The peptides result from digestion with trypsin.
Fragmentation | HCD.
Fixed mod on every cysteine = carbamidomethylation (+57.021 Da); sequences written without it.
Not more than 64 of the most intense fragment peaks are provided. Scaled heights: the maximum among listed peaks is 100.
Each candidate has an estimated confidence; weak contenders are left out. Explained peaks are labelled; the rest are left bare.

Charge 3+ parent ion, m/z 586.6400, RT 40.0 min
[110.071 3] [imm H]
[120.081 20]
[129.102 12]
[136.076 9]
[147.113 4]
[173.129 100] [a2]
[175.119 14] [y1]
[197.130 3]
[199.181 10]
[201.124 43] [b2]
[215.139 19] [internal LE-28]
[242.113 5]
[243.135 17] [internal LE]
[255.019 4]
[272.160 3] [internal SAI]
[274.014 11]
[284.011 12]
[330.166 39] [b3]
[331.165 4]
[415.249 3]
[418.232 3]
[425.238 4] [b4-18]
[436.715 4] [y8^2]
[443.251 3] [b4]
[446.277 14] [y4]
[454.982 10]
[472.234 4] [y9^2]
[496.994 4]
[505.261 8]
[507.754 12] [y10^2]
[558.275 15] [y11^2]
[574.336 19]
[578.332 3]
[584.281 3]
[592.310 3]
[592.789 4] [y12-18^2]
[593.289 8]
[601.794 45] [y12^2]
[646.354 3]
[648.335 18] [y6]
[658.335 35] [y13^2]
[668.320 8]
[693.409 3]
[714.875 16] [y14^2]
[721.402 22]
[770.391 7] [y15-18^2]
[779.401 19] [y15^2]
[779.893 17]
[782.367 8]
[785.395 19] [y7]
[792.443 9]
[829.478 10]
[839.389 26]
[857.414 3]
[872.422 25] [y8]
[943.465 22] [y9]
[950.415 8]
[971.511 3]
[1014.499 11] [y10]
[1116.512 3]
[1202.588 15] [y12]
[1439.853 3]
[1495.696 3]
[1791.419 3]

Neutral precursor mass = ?
1756.898 Da, from (m/z − 1.00728) × 3.

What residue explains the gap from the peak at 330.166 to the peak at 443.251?
Peak-to-peak difference 113.085; matches leucine or isoleucine (L/I), residue mass 113.084.

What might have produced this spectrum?
SLEIISTAASHSN(+0.98)SAIR [0.99]

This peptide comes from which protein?
FYVE, RhoGEF and PH domain-containing protein 4 (FGD4, Q96M96), residues 379 to 395.

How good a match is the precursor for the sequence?
The computed m/z is 586.6391; the error is therefore +1.5 ppm.